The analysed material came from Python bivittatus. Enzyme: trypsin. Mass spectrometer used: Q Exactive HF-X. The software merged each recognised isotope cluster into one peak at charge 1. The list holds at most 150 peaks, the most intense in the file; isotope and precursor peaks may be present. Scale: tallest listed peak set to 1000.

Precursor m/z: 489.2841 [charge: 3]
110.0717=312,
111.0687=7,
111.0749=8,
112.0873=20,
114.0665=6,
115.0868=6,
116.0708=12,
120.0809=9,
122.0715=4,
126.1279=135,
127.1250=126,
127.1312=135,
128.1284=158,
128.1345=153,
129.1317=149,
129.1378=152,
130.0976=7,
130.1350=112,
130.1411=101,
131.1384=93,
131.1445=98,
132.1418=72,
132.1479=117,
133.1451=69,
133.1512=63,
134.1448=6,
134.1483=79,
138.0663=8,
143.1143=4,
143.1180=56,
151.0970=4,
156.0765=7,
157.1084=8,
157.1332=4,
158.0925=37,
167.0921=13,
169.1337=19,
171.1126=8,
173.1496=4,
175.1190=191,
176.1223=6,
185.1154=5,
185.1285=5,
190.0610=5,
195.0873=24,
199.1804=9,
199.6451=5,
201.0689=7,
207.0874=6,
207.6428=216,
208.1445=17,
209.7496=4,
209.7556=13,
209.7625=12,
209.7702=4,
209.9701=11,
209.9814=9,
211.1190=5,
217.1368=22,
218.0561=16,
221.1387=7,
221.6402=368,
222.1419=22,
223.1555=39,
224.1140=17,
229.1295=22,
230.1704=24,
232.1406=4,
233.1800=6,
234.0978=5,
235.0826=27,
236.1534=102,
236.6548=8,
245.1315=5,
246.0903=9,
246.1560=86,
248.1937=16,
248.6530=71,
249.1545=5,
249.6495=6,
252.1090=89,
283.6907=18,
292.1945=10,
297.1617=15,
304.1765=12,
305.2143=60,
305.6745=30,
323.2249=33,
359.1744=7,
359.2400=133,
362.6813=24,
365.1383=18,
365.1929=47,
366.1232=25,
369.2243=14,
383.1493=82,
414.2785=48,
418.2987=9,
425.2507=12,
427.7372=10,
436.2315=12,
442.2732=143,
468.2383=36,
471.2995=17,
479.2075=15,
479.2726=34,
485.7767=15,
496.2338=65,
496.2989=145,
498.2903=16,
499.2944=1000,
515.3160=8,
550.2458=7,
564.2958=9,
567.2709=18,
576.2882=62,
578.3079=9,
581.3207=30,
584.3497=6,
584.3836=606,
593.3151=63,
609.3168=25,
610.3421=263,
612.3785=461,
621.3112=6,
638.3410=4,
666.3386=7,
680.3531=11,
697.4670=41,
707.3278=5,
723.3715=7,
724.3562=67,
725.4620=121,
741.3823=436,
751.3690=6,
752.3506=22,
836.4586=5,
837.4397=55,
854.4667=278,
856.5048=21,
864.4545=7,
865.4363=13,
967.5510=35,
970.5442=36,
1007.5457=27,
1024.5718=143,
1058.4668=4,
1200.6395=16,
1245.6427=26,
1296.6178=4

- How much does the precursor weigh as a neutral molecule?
  1464.830 Da, calculated as (m/z − 1.00728) × 3.

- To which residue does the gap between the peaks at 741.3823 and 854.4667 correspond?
  Difference 113.0844, in line with leucine or isoleucine (L/I) (residue mass 113.0841).

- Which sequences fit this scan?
  [TMTpro]-HGIIMNHIAR
Chance of being right: 0.99
Alternatives: none close

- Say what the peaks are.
  499.29 [b2], 584.38 [a3], 612.38 [b3], 741.38 [y6], 221.64 [b1^2], 110.07 [Imm-H], 854.47 [y7], 610.34 [y5], 175.12 [y1], 128.13 [reporter ion], 128.13 [reporter ion], 129.14 [reporter ion], 129.13 [reporter ion], 496.30 [y4], 1024.57 [y9], 442.27 [b1], 127.13 [reporter ion], 126.13 [reporter ion], 359.24 [y3], 127.13 [reporter ion], 725.46 [b4], 132.15 [reporter ion], 130.14 [reporter ion], 130.14 [reporter ion], 131.14 [reporter ion], 131.14 [reporter ion], 252.11 [int. NH], 246.16 [y2], 383.15 [int. MNH], 134.15 [reporter ion], 132.14 [reporter ion], 248.65 [y4^2], 133.15 [reporter ion], 724.36 [y6-17], 496.23 [int. IMNH], 593.32 [y5-17], 133.15 [reporter ion], 305.21 [whole tag], 143.12 [int. GI-28], 837.44 [y7-17], 414.28 [a1], 365.19 [int. NHI], 697.47 [a4], 158.09 [y1-17], 970.54 [b6], 967.55 [y8], 479.27 [y4-17], 305.67 [y5^2], 1007.55 [y9-17], 362.68 [y6-17^2], 229.13 [y2-17], 217.14 [int. IM-28], 222.14 [b1^2 13C], 856.50 [b5], 112.09 [Imm-R-17], 224.11 [int. NH-28], 471.30 [a2], 485.78 [b6^2], 297.16 [y5-17^2], 436.23 [int. NHIA], 427.74 [y7^2], 246.09 [int. MN], 157.11 [y1-18], 171.11 [int. GI], 111.07 [Imm-H 13C], 359.17 [int. IMN], 134.14 [reporter ion], 176.12 [y1 13C], 249.15 [y4^2 13C], 245.13 [int. IM], 185.13 [int. IA], 157.13 [int. IA-28]

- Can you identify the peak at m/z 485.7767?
  That's b6^2 at m/z 485.7767, in other words the first 6 residues (HGIIMN), charge 2+.